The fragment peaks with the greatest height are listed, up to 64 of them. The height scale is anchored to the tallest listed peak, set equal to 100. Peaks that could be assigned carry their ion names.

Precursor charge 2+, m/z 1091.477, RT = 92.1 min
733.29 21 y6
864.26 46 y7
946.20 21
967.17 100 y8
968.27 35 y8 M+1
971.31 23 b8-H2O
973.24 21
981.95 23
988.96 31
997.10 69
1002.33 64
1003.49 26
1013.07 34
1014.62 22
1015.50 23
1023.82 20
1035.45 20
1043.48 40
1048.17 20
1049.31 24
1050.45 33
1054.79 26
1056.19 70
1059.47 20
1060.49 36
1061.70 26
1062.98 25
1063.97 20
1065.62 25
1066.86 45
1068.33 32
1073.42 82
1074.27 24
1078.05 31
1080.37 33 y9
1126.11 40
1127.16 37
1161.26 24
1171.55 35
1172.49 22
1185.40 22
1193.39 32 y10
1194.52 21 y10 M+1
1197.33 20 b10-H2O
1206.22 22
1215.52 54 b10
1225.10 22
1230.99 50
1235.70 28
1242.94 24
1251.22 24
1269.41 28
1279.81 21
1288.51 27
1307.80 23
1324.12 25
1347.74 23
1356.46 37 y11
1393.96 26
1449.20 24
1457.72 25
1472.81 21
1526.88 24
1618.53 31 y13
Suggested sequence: EDFATFDYILCMDESNLR
Certainty: 90%
Alternative assignments: nothing close
Modified residues: none
Formula: C95H140N22O33S2
Theoretical neutral mass: 2180.9395 Da
Cleavages seen: 7 of 17
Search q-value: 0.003
Neutral mass: 2180.939 Da
Order not fixed by the main ion series: E1-T5, F6-D7, D13-R18

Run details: Digest: trypsin. The technique used to fragment the peptides was CID. Fragment masses are of low resolution, good to about 0.5 m/z.